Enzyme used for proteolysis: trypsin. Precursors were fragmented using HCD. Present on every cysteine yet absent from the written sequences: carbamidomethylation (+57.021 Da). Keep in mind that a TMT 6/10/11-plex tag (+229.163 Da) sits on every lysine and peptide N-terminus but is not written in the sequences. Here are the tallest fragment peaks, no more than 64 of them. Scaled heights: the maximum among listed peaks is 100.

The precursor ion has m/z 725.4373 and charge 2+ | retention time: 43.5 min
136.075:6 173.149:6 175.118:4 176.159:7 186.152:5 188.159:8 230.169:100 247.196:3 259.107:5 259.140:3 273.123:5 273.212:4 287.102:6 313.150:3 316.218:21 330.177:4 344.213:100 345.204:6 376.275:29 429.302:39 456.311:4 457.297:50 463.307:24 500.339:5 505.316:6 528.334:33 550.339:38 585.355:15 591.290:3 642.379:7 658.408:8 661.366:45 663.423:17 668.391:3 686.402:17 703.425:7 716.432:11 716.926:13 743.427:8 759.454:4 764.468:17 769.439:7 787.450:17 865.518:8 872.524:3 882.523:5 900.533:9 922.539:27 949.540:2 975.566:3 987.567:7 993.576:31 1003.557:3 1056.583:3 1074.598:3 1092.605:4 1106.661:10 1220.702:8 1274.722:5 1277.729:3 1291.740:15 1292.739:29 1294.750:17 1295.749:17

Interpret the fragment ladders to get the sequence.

In neutral form, the 2+ precursor at m/z 725.4373 has a mass of 1448.860 Da.

Take water plus a proton (19.018) as the start and read the y series from the C-terminus:
y1 376.275: +357.257 = K(+229.16)
y2 463.307: +87.032 = S
y3 550.339: +87.032 = S
y4 663.423: +113.084 = L/I
y5 764.468: +101.045 = T
y6 865.518: +101.050 = T
y7 922.539: +57.021 = G
y8 993.576: +71.037 = A
y9 1106.661: +113.085 = L/I
End of the y ladder to MH+: 343.21 = N with the terminal +229.16

We read the b series from the N-terminus, starting from a proton (1.007):
b1 344.213: +343.206 = N with the terminal +229.16
b2 457.297: +113.084 = L/I
b3 528.334: +71.037 = A
b4 585.355: +57.021 = G
b5 686.402: +101.047 = T
b6 787.450: +101.048 = T
b7 900.533: +113.083 = L/I
b8 987.567: +87.034 = S
b9 1074.598: +87.031 = S
Whole peptide (MH+, less water) minus the last b ion: 357.26 = K(+229.16)

NIAGTTLSSK, calculated mass 1448.860 Da, is the peptide that was matched. The steps do not tell L from I, so the letters chosen there are not shown by the ladders.

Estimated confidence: 0.99
Identified fragments: 230.169: whole tag; 316.218: a1+; 344.213: b1+; 376.275: y1+; 429.302: a2+; 457.297: b2+; 463.307: y2+; 500.339: a3+; 528.334: b3+; 550.339: y3+; 585.355: b4+; 658.408: a5+; 663.423: y4+; 668.391: b5-H2O+; 686.402: b5+; 716.432: precursor-H2O++; 716.926: precursor-NH3++; 759.454: a6+; 764.468: y5+; 769.439: b6-H2O+; 787.450: b6+; 865.518: y6+; 882.523: b7-H2O+; 900.533: b7+; 922.539: y7+; 975.566: y8-H2O+; 987.567: b8+; 993.576: y8+; 1056.583: b9-H2O+; 1074.598: b9+; 1106.661: y9+